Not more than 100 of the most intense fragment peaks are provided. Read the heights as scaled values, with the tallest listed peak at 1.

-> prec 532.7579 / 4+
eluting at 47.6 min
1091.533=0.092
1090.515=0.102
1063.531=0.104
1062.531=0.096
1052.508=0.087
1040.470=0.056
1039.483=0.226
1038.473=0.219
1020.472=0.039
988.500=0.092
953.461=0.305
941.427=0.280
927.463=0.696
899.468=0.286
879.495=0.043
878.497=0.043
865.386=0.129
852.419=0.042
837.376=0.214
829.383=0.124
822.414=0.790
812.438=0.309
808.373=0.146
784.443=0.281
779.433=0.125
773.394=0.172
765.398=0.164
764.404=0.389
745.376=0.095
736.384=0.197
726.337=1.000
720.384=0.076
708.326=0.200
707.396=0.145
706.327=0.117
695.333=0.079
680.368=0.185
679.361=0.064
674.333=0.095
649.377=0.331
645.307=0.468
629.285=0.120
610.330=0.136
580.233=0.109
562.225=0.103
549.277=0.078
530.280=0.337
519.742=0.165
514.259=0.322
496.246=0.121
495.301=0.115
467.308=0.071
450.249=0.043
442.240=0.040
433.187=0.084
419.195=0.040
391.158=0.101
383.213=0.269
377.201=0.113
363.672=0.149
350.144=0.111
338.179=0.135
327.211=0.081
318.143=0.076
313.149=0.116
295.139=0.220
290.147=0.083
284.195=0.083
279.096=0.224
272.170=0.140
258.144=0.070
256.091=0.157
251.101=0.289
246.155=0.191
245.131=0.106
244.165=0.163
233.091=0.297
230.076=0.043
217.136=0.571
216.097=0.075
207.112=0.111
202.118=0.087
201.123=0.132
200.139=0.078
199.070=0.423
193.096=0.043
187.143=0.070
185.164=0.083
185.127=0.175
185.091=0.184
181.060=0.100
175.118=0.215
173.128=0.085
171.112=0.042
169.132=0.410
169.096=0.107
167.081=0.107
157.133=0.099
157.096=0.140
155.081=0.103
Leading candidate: YDGIRPAPGYPSQPDHTEK
Confidence: 99%
Mods: none
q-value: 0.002
Measured neutral mass: 2127.002 Da
Ions assigned:
* 251.101 = a2
* 258.144 = y2-H2O
* 279.096 = b2
* 295.139 = PSQ-H2O internal
* 313.149 = PSQ internal
* 318.143 = PGY internal
* 327.211 = GIR internal
* 350.144 = PDH internal
* 363.672 = y6++
* 377.201 = y3
* 442.240 = DGIR internal
* 496.246 = y4-H2O
* 514.259 = y4
* 519.742 = y9++
* 580.233 = PDHTE internal
* 629.285 = y5
* 708.326 = y6-H2O
* 726.337 = y6
* 773.394 = b7
* 837.376 = y7-NH3
* 899.468 = a9
* 927.463 = b9
* 941.427 = y8
* 1020.472 = y9-H2O
* 1038.473 = y9
* 1039.483 = y9 13C
* 1062.531 = a10
* 1063.531 = a10 13C
* 1090.515 = b10

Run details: The digestion used trypsin. Which instrument? Q Exactive.